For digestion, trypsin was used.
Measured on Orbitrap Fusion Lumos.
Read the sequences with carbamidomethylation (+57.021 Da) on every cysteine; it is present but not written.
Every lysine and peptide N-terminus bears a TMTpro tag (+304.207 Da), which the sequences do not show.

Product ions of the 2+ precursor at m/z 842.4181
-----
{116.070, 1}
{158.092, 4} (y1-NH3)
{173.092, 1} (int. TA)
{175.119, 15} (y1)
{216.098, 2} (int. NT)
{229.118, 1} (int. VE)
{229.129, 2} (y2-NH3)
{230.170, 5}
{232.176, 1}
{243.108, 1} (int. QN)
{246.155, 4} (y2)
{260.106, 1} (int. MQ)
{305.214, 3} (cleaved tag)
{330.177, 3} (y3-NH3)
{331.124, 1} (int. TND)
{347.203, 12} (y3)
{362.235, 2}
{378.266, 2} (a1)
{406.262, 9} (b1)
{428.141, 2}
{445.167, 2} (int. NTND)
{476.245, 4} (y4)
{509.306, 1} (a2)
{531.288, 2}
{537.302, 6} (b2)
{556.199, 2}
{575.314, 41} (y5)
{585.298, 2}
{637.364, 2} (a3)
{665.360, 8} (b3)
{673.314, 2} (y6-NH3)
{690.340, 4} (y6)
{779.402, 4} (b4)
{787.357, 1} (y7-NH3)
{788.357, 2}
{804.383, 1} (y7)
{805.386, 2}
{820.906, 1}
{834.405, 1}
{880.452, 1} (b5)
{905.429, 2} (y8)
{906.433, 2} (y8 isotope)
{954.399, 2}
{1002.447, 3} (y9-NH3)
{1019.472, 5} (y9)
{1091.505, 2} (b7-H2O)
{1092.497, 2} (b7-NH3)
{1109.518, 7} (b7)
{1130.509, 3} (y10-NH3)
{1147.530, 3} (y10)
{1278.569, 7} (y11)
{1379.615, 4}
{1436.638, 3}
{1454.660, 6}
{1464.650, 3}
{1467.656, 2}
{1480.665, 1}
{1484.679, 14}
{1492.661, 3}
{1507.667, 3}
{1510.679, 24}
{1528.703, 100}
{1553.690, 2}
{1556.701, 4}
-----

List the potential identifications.
TMQNTNDVETAR
Chance of being right: 0.99